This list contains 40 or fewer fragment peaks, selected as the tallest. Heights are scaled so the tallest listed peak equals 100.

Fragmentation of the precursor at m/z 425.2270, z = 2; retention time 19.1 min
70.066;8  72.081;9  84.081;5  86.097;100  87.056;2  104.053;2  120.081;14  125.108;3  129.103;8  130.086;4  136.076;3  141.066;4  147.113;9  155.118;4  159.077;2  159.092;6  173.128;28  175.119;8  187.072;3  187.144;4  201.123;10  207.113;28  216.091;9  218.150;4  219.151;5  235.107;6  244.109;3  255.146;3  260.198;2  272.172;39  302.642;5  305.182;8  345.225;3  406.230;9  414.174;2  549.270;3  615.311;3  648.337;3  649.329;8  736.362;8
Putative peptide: LSGWTSAK
Confidence: 0.99
Modified residues: none; Chemical formula: C38H60N10O12; Calculated mass: 848.4392 Da; Precursor mass error: +0.3 ppm; Matched intensity: 57%; Cleavages seen: 6 of 7; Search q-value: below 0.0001; Precursor neutral mass: 848.439 Da; Order taken from the database: G3-W4
Peak assignments:
ion	m/z
imm K-NH3	84.081
imm L/I	86.097
y1-H2O+	129.103
y1-NH3+	130.086
internal-SA-H2O	141.066
y1+	147.113
internal-SA	159.077
imm W	159.092
a2+	173.128
b2+	201.123
y2+	218.150
internal-GW	244.109
y3+	305.182
y4+	406.230
y6+	649.329
y7+	736.362

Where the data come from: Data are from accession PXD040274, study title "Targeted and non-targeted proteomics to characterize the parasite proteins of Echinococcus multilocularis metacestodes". Sample source (organism): Echinococcus multilocularis. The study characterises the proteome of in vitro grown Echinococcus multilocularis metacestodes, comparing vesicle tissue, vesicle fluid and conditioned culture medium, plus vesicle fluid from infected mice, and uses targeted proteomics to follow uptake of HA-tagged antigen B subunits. Vesicle tissue lysed in 8 M urea, reduced, alkylated, short SDS-PAGE, lane cut into five slices, in-gel trypsin digestion; nanoLC C18 40-min gradient on Q Exactive, data-dependent top-10 label-free acquisition. Conditions of this sample: material: metacestode vesicle tissue; method: nanoLC C18, Q Exactive, data-dependent label-free. Peptides were generated by digestion with trypsin. Fragmentation by HCD.